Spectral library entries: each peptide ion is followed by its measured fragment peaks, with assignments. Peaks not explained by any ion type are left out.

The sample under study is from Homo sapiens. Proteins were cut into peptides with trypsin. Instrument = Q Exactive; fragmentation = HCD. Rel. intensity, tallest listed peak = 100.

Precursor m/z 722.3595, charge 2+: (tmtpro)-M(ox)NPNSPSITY
136.076  21 imm(Y)
182.081  38 y1
280.165  16 internal PSI-H2O
281.125  7 internal PNS-H2O
283.129  42 y2
298.176  10 internal PSI
299.135  12 internal PNS
305.214  30 whole tag
399.225  8 internal PSIT
452.250  38 b1
502.295  50 b2-CH4SO
538.298  12 a2
566.293  100 b2
713.390  28 b4-CH4SO
777.388  27 b4
800.421  24 b5-CH4SO
836.422  13 a5
846.408  13 b5-H2O
864.420  32 b5
984.510  8 b7-CH4SO
1030.495  10 b7-H2O
Probability: 0.99

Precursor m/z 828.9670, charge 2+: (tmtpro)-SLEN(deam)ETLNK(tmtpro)
305.214  88 whole tag
364.250  12 a1
392.246  75 b1
451.319  94 y1
477.334  14 a2
505.330  48 b2
565.362  49 y2
606.375  18 a3
634.373  66 b3
678.448  23 y3
749.400  100 b4
779.495  43 y4
850.444  10 a5
878.441  40 b5
890.521  10 y5-H2O
908.535  70 y5
979.487  28 b6
1023.561  33 y6
1092.565  11 b7
1152.605  11 y7
1206.607  13 b8
1207.600  18 b8 13C
Probability: 0.99

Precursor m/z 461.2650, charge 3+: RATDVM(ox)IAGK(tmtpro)
112.087  2 imm(R-NH3)
211.119  2 b2-NH3
305.214  14 whole tag
329.193  2 b3
345.666  5 b6++
416.225  2 a4
427.194  6 b4-NH3
444.220  86 b4
451.320  34 y1
508.342  61 y2
515.295  5 a5
543.289  100 b5
562.355  3 y3-NH3
579.379  28 y3
626.327  20 b6-CH4SO
690.324  50 b6
692.462  5 y4
775.414  10 a7
803.406  2 b7
Probability: 0.99